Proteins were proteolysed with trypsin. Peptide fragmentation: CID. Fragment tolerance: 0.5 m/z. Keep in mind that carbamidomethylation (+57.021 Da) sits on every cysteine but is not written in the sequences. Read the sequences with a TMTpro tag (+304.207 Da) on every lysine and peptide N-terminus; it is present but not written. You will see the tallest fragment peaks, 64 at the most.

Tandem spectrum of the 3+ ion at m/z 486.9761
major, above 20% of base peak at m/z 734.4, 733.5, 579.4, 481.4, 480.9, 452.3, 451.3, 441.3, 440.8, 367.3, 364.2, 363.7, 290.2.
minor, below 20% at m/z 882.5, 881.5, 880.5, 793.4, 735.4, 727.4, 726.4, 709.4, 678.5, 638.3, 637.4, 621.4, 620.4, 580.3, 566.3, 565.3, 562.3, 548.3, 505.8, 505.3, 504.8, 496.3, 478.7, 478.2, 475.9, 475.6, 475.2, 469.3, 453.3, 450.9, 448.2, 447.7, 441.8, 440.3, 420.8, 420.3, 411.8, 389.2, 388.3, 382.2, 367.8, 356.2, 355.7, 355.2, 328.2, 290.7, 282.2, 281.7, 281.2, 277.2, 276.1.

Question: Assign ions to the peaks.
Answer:
  451.3 y1
  579.4 y2
  290.2 y2++
  726.4 y3
  363.7 y3++
  420.3 y4++
  620.4 b3
  733.5 b4
  367.3 b4++
  880.5 b5
  440.8 b5++
  505.3 b6++
  562.3 y2-NH3
  709.4 y3-NH3
  480.9 precursor-H2O+++
  452.3 y1 M+1
  580.3 y2 M+1
  621.4 b3 M+1
  727.4 y3 M+1
  734.4 b4 M+1
  881.5 b5 M+1

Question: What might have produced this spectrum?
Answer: {"TTLLFQK": "probable"}